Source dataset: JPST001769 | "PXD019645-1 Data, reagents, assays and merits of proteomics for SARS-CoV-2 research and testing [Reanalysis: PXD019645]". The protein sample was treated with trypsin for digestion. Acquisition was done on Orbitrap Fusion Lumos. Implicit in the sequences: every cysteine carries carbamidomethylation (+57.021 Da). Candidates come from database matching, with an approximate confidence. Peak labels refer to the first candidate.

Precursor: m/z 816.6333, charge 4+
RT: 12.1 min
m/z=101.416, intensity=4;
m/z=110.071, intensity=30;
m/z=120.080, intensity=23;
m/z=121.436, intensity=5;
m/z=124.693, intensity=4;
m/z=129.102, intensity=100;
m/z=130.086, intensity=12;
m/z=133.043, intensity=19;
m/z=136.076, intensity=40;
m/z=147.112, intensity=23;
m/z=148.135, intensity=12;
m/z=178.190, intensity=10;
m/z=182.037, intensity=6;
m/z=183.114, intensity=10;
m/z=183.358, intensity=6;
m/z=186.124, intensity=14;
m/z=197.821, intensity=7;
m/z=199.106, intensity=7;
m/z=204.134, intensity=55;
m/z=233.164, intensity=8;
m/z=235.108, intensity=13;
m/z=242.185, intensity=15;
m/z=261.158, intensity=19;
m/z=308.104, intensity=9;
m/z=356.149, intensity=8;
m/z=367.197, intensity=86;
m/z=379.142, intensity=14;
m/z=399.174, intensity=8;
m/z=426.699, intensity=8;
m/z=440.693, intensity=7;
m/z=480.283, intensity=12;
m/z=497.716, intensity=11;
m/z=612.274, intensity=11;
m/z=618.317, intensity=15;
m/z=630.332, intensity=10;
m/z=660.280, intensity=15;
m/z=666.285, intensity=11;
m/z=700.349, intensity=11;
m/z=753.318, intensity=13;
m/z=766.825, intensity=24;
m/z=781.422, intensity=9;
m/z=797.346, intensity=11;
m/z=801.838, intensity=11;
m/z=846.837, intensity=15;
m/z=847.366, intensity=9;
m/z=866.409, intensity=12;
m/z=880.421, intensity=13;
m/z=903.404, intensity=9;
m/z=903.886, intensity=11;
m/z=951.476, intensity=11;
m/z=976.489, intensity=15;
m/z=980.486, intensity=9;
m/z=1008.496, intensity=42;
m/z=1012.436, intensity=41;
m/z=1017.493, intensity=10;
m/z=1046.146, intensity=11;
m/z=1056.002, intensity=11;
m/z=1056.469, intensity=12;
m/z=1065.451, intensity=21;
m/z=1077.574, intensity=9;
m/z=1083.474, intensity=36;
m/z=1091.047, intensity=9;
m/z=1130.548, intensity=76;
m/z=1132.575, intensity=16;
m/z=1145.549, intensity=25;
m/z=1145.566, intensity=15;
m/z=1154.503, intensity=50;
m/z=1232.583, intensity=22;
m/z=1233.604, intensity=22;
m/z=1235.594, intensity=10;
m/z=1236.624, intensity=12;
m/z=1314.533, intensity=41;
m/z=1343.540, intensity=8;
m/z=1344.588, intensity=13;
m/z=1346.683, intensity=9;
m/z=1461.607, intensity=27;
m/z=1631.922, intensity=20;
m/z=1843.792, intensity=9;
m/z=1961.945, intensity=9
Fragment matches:
| m/z | ion |
|---|---|
| 147.112 | y1 +K |
| 204.134 | y2 +G |
| 367.197 | y3 +Y |
| 480.283 | y4 +I |
| 951.476 | y8 |
| 1008.496 | y9 +G |
| 1145.566 | y10 +H |
| 1232.583 | y11 +S |
| 660.280 | b6 |
| 797.346 | b7 +H |
| 399.174 | b7++ |
| 1012.436 | b9 +TN |
| 1083.474 | b10 +A |
| 1154.503 | b11 +A |
| 1314.533 | b12 +C |
| 1461.607 | b13 +F |
| 766.825 | b14++ +A |
| 846.837 | b15++ +C |
| 129.102 | y1-H2O |
| 130.086 | y1-NH3 |
| 186.124 | y2-H2O |
| 183.114 | b2-NH3 |
| 440.693 | b8-H2O++ |
| 497.716 | b9-H2O++ |
| 1065.451 | b10-H2O |
| 308.104 | int. CF |
| 379.142 | int. ACF |
| 110.071 | H immonium |
| 120.080 | F immonium |
| 133.043 | C(cam) immonium |
| 136.076 | Y immonium |
Peptide call: KASEEDHTNAACFACILLSHGEENVIYGK
Posterior probability: 0.99
Chemical formula: C139H215N39O48S2
Theoretical neutral mass: 3262.5023 Da
Cleavages seen: 17 of 28
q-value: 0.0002
Neutral mass: 3262.504 Da
Order not shown by the fragments: K1-D6, T8-N9, E22-V25